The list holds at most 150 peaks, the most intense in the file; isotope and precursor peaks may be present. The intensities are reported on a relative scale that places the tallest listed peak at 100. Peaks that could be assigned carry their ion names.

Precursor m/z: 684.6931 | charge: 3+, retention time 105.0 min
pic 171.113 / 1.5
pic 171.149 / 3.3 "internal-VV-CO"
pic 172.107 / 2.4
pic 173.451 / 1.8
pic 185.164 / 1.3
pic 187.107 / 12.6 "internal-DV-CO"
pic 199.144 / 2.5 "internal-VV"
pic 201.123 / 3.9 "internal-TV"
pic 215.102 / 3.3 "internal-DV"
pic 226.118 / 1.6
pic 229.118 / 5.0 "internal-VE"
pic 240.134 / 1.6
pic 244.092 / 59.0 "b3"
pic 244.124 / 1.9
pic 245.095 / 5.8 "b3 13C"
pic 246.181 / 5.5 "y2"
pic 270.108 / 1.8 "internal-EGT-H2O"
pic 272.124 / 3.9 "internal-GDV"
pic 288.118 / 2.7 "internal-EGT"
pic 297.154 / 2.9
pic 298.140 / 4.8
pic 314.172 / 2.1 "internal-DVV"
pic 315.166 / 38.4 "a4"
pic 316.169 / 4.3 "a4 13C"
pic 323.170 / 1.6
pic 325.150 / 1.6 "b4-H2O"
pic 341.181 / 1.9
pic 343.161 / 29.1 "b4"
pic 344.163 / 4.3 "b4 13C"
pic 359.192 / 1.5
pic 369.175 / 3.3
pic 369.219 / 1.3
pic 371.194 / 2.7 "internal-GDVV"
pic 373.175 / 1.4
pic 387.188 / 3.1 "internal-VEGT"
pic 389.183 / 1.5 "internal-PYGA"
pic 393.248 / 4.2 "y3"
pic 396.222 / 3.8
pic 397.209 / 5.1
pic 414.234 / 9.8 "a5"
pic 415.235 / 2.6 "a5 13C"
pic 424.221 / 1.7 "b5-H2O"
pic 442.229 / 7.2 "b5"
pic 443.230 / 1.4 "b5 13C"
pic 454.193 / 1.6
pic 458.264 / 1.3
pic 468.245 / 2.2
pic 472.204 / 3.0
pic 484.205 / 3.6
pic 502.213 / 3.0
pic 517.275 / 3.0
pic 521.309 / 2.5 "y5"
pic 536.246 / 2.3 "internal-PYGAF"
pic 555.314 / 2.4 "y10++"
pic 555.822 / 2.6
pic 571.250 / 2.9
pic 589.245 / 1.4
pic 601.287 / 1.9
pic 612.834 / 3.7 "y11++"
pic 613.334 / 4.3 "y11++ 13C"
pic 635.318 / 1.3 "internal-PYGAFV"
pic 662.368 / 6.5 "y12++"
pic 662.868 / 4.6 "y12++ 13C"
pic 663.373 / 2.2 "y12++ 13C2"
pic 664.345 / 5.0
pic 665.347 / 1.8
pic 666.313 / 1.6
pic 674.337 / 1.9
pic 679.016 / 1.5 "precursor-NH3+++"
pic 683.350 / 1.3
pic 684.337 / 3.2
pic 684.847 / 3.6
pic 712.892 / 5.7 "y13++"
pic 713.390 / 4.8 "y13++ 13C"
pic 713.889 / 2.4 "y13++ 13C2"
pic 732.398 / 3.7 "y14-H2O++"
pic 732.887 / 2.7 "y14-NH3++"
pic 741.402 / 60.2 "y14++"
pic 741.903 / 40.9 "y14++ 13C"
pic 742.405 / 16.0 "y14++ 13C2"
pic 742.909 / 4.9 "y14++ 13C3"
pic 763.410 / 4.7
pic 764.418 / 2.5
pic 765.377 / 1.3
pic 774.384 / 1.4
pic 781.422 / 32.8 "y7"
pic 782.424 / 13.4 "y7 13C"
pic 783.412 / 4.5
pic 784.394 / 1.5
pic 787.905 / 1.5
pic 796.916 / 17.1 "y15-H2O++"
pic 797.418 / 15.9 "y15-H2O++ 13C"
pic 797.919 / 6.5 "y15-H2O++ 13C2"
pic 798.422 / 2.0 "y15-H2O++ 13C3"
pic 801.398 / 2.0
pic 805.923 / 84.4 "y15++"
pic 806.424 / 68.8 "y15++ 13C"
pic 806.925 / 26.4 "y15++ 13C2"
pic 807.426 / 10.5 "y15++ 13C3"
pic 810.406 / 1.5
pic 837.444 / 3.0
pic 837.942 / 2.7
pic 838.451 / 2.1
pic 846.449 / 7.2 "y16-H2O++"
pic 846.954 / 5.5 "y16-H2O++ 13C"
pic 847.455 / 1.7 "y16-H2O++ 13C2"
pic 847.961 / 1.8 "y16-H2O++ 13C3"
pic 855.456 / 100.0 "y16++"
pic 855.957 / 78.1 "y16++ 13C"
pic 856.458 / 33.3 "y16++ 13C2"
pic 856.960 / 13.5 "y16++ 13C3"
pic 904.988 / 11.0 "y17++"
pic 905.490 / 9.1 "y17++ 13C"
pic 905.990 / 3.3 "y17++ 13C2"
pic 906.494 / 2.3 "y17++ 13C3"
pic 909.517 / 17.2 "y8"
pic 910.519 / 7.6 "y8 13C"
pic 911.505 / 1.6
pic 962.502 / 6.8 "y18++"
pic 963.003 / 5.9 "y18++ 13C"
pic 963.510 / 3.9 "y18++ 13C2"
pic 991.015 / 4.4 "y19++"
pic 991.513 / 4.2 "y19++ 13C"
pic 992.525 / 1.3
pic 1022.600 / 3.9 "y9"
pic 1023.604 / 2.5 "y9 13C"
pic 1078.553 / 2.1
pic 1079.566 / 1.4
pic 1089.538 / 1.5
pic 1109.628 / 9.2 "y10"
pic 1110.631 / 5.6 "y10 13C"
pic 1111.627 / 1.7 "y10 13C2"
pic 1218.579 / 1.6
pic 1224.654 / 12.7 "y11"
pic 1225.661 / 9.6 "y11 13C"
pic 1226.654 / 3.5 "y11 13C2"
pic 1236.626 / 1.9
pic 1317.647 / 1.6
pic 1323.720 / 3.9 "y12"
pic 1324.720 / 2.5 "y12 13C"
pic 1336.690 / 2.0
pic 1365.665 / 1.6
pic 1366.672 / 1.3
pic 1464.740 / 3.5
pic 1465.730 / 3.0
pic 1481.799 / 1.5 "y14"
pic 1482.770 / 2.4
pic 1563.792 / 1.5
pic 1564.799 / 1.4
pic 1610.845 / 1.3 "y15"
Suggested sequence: AGDVVEGTVDSIKPYGAFVK - very high
Elemental formula: C93H146N22O30
Share of listed intensity explained: 88%
Bonds covered: 16 of 19
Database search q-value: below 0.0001
Order not shown by the fragments: P14-Y15, G16-A17, V19-K20

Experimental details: The sample: material: cell lysate; treatment: vehicle (DMSO); time: 4 h. The sample was digested using trypsin. The data come from Orbitrap Fusion.